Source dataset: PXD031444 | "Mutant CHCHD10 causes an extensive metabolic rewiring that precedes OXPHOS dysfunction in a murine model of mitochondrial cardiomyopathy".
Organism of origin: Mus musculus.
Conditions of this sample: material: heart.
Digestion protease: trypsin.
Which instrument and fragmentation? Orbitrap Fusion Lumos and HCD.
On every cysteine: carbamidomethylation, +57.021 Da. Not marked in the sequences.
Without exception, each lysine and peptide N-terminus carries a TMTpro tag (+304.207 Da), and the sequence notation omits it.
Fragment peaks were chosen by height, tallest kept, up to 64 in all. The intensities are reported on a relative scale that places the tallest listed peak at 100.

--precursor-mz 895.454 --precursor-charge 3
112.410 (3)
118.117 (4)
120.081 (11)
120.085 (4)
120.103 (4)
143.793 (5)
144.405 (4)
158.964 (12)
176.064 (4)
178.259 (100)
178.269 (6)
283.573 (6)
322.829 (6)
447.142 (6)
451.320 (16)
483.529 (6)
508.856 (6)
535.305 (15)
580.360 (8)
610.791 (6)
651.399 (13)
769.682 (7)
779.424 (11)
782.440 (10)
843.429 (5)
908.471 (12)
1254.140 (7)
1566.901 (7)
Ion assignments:
mz,ion
451.320,y1 +K
580.360,y2 +E
651.399,y3 +A
782.440,y4 +M
535.305,b2 +TE
779.424,b4 +PF
908.471,b5 +E
120.081,immonium F
Assignment: TEPFEENSFLEQFMAEK [90%]
Modified residues: only the fixed ones
Chemical formula: C109[13C]14H184N22[15N]4O38S
Explained intensity: 32%
Source protein: Non-homologous end-joining factor 1 (Nhej1, Q3KNJ2)
Protein positions: 181-197
Taxon: Mus musculus
Measured neutral mass: 2683.340 Da
Stretches of unproven order: T1-E2, P3-F4, E6-F13